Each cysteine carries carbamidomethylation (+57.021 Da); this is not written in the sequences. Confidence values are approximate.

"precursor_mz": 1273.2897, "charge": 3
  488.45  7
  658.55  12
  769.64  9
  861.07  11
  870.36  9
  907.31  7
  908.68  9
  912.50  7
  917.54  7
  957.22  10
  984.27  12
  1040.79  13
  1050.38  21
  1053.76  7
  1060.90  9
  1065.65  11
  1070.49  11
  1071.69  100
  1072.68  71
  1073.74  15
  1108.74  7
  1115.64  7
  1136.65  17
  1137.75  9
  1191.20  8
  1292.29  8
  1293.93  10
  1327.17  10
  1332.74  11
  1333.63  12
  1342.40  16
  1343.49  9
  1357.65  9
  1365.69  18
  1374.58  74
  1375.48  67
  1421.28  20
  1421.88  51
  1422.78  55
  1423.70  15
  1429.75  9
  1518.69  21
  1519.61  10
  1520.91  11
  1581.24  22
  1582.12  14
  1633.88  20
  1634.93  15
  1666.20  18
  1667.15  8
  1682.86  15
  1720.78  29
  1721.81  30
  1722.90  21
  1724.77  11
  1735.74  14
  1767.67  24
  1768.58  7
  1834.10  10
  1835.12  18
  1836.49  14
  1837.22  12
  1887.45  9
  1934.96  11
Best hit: TALPM[+15.9949]IQAAHDAGQPYGFVISDWNM[+15.9949]PGMQGIDLLK - confident, 98%
Modified residues: oxidation on M5 and oxidation on M25
Theoretical neutral mass: 3816.8314 Da
Precursor mass error: +4.2 ppm
Protein: Response regulator (B9G79_09925, A0A1Z3N8R7)
Residues: 41-75
Taxon: Bdellovibrio bacteriovorus
Fragment ions: 488.45 y4, 658.55 y6, 1071.69 y10, 1332.74 y12, 1633.88 y14, 1720.78 y15, 1327.17 y24 2+, 1050.38 b10, 1421.88 b14, 870.36 b17 2+, 1374.58 b25 2+, 1422.78 b26 2+, 1666.20 b31 2+, 1836.49 b34 2+, 861.07 y15 2+ or b17-H2O 2+, 1040.79 y18 2+ or b20-H2O 2+, 1518.69 y13 or b15, 1072.68 y10 M+1, 1634.93 y14 M+1, 1721.81 y15 M+1

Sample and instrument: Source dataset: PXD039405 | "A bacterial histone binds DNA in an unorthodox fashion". Sample details: organism: Bdellovibrio bacteriovorus; material: cells; extract: sucrose gradient top fraction (soluble cytosolic proteins); method: LTQ Orbitrap Velos, CID, 120 min stepped gradient. Proteolysis was carried out with trypsin. The technique used to fragment the peptides was CID. The fragment scans are low resolution (about ±0.5 m/z).